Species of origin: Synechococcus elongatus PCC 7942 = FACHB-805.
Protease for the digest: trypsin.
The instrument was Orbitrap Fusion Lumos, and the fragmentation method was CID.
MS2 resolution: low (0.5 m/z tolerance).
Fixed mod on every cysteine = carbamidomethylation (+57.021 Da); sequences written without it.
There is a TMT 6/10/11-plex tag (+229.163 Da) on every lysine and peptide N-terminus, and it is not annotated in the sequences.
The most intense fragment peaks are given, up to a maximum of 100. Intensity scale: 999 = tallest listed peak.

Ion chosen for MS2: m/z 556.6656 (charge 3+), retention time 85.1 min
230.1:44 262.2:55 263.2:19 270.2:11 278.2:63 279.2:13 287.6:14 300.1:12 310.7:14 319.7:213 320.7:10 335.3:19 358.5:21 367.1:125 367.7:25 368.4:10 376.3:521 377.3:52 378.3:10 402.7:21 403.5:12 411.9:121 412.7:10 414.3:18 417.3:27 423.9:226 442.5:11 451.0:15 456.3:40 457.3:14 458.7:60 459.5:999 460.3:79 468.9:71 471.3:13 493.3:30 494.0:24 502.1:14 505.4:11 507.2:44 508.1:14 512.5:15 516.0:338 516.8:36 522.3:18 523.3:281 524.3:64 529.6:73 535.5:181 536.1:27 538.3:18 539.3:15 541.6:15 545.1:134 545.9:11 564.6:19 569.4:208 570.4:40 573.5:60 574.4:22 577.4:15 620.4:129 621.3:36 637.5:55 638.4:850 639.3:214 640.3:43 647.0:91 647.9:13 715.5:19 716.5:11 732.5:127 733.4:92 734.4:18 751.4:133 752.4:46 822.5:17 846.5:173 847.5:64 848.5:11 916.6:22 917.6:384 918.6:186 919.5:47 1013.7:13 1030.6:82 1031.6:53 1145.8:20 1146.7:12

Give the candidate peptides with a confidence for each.
LLLYNALDM(ox)K
Conf.: secure, 99%

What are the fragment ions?
y2++ = 262.2, y3++ = 319.7, y1 = 376.3, y1 iso1 = 377.3, y5-H2O++ = 402.7, y5++ = 411.9, b5++ = 423.9, b2 = 456.3, b2 iso1 = 457.3, b6++ = 459.5, y6++ = 468.9, b7++ = 516.0, y2 = 523.3, y2 iso1 = 524.3, b3 = 569.4, b3 iso1 = 570.4, b8++ = 573.5, y3-H2O = 620.4, y3 = 638.4, y3 iso1 = 639.3, b9++ = 647.0, b4 = 732.5, y4 = 751.4, y4 iso1 = 752.4, b5 = 846.5, b5 iso1 = 847.5, b6 = 917.6, b6 iso1 = 918.6, b7 = 1030.6, b7 iso1 = 1031.6, b8 = 1145.8, b8 iso1 = 1146.7

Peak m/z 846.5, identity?
Ion: b5. m/z: 846.5. Corresponds to the first 5 residues (LLLYN), charge 1+.

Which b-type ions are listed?
b2, b3, b4, b5, b6, b7, b8 and b9.

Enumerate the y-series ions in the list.
y1, y2, y3, y4, y5 and y6.